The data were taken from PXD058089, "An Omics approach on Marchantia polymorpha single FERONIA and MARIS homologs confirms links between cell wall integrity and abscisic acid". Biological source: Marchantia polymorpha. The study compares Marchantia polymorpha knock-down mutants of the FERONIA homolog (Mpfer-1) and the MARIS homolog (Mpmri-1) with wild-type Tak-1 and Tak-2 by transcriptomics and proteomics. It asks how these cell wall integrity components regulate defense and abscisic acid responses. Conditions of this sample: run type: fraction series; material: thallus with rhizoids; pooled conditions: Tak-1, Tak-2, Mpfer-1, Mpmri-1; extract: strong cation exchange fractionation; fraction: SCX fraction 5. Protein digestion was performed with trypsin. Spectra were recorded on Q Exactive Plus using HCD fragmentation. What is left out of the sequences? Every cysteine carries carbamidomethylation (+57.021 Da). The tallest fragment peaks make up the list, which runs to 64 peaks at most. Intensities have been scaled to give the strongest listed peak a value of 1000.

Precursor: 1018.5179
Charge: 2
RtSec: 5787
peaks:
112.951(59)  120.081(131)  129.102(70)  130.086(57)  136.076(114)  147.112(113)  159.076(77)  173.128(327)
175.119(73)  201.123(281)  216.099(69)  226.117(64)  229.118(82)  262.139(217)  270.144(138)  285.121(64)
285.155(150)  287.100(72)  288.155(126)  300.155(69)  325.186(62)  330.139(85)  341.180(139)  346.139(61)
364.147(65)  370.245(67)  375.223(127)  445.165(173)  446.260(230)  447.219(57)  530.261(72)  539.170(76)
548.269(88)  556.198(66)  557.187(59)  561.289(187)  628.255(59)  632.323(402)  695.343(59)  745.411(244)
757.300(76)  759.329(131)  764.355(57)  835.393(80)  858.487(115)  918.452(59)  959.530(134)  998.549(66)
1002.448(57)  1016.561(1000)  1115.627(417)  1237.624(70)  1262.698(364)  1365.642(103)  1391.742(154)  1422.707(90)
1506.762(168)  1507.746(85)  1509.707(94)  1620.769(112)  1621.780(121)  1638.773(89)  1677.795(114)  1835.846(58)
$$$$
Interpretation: SISAGNDEFVGTLIADAIDK [very high]
Modified residues: none
Mass error: +5.0 ppm
Bond coverage: 16 of 19
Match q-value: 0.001
Organism: Marchantia polymorpha
Termini: one end was not made by the enzyme
Peak annotations: 1016.561 y10, 1115.627 y11, 632.323 y6, 1262.698 y12, 173.128 a2, 201.123 b2, 745.411 y7, 446.260 y4, 262.139 y2, 561.289 y5, 1506.762 y14, 1391.742 y13, 341.180 b4-H2O, 270.144 b3-H2O, 959.530 y9, 120.081 Imm-F, 375.223 y3, 288.155 b3, 858.487 y8, 147.112 y1, 330.139 int SAGN, 229.118 int ID, 159.076 int SA, 757.300 b8-NH3, 530.261 b6, 287.100 int GND, 129.102 y1-H2O, 216.099 int SAG, 300.155 int IAD, 998.549 y10-H2O, 918.452 y18(2+), 628.255 b7-NH3, 1002.448 b10-H2O, 130.086 y1-NH3